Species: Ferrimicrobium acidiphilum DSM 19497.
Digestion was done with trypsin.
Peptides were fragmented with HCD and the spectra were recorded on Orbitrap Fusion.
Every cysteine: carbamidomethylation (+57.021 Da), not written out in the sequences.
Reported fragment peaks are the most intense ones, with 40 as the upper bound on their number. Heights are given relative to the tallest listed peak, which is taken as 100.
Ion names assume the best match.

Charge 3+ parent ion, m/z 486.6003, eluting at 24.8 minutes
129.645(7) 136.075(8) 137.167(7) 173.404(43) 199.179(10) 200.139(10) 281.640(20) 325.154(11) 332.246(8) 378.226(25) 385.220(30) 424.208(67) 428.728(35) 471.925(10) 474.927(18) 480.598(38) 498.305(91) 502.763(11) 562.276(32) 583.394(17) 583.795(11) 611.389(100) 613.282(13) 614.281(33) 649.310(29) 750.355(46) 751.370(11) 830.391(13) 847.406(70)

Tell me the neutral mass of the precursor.
By the relation M = (m/z − 1.00728) × 3, M is 1456.779 Da.

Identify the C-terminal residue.
Arginine, i.e. R.

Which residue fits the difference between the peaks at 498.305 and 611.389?
Delta = 113.084; match: leucine or isoleucine (L/I) (residue mass 113.084).

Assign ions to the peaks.
562.276 -> y4+, 281.640 -> y4++, 649.310 -> y5+, 325.154 -> y5++, 750.355 -> y6+, 847.406 -> y7+, 424.208 -> y7++, 385.220 -> b3+, 498.305 -> b4+, 611.389 -> b5+, 830.391 -> y7-NH3+, 583.394 -> a5+, 480.598 -> prec-H2O+++, 136.075 -> immonium Y

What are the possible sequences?
RLN[+0.9840]LLPTSHSYR
Match probability: 95%
Could also be: none found

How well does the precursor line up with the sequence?
+0.3 ppm, based on a calculated m/z of 486.6002.

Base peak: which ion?
m/z 611.389 is identified as b5+, representing the first 5 residues (RLNLL), charge 1+.

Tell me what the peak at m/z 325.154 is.
The m/z 325.154 peak is y5++, meaning the last 5 residues (SHSYR), charge 2+.